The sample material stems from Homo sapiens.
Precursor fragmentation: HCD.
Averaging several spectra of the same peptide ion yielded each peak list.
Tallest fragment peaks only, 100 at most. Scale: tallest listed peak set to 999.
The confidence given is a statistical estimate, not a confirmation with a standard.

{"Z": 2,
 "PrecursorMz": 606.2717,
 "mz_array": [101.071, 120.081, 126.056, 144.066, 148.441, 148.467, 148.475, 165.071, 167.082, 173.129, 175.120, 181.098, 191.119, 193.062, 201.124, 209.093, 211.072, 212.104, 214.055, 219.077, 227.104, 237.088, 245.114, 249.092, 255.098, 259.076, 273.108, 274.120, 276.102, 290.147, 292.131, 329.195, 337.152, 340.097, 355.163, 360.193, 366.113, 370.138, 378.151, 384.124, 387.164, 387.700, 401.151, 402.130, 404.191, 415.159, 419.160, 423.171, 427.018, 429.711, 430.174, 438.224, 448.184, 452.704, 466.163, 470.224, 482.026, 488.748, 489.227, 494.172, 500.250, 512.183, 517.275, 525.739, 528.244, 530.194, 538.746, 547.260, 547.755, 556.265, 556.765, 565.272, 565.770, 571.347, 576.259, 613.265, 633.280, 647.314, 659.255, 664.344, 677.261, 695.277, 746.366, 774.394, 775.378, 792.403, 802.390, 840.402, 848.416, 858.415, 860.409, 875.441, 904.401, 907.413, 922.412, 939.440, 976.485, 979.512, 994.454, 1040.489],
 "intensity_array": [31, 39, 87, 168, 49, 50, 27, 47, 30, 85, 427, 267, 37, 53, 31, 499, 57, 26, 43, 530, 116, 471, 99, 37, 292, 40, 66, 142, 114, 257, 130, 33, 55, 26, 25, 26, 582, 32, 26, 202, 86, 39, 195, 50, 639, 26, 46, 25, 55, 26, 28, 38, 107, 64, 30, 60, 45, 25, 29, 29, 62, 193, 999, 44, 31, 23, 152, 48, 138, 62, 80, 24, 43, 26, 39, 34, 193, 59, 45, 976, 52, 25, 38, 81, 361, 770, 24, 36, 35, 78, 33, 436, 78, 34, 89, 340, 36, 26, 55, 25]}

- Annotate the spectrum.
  {"y1 +R": 175.120, "y2 +D": 290.147, "y3 +N": 404.191, "y4 +L": 517.275, "y5 +F": 664.344, "y6 +Q": 792.403, "y7 +M[Oxidation]": 939.440, "y7++": 470.224, "y8 +T": 1040.489, "b2 +[Acetyl]-ET": 273.108, "b5 +M[Oxidation]QF": 695.277, "y3-NH3": 387.164, "y4-NH3": 500.250, "y5-NH3": 647.314, "y6-H2O": 774.394, "y6-NH3": 775.378, "y6-H2O++": 387.700, "y7-CH4SO": 875.441, "y7-CH4SO++": 438.224, "y8-CH4SO": 976.485, "b2-H2O": 255.098, "b4-H2O": 530.194, "b5-H2O": 677.261, "b7-CH4SO": 858.415, "a1": 144.066, "a2": 245.114, "internal TM[Oxidation]": 249.092, "internal M[Oxidation]Q": 276.102, "internal M[Oxidation]QF": 423.171, "immonium Q": 101.071, "immonium F": 120.081}

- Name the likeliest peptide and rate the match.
  [Acetyl]-ETM[Oxidation]QFLNDR (very strong)

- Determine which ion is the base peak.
  m/z: 517.275 | Ion: y4 | Description: the last 4 residues (LNDR), charge 1+